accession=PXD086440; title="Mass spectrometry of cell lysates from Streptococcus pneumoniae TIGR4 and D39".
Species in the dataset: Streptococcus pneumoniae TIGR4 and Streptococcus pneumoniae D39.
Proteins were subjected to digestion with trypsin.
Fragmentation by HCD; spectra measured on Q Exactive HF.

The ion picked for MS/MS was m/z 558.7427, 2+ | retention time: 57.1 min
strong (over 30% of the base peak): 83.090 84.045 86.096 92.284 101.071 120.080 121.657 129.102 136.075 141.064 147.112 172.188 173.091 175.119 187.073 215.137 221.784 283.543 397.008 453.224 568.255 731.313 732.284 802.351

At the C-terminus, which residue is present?
Arginine (R).

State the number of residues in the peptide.
9 residues long.

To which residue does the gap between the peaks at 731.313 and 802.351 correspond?
The gap equals 71.038 and corresponds to alanine (A), which has a residue mass of 71.037.

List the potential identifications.
ADQAYDFMR (very strong, 99%)

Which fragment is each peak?
84.045,Imm-Q-NH3
101.071,Imm-Q
120.080,Imm-F
136.075,Imm-Y
175.119,y1
187.073,b2
453.224,y3
568.255,y4
731.313,y5
802.351,y6

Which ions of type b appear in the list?
b2.